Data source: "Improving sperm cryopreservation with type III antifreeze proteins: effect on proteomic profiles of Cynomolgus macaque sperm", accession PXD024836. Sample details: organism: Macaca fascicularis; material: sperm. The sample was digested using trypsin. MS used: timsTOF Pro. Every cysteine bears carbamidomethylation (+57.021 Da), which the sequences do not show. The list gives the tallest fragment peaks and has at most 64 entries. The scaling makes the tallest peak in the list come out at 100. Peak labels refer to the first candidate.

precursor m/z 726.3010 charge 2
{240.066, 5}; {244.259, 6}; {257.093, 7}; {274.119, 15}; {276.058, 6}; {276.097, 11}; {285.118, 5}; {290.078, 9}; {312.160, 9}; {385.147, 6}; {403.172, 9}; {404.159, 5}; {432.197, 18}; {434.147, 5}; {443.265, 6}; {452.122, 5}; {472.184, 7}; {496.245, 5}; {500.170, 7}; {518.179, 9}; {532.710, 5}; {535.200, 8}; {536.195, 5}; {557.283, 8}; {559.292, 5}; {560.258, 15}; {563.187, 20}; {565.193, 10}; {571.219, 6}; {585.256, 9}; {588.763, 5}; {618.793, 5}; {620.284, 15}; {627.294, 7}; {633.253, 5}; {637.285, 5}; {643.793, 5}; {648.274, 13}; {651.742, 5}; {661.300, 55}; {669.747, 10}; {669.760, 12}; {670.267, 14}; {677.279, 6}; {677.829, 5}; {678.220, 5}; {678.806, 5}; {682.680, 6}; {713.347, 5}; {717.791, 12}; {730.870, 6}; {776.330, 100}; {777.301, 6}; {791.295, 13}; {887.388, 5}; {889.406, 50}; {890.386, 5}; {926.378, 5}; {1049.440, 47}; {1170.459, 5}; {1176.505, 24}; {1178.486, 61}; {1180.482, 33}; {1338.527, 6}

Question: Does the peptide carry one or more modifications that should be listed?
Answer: No modification to report.

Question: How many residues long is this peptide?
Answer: Residue count: 11.

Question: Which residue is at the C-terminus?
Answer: C = cysteine.

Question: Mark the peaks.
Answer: 276.10 (y2), 432.20 (y3), 560.26 (y4), 661.30 (y5), 776.33 (y6), 889.41 (y7), 1049.44 (y8), 1178.49 (y9), 1338.53 (y10), 669.76 (y10^2+), 274.12 (b2), 403.17 (b3), 563.19 (b4), 791.30 (b6), 1176.51 (b9), 588.76 (b9^2+), 637.29 (b10^2+), 385.15 (b3-H2O), 535.20 (a4), 717.79 (parent-NH3^2+), 290.08 (int CE), 670.27 (y10^2+ 13C)

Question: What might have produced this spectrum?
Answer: LCECLDTQRPC
Reliability: firm

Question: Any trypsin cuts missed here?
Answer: No site was missed.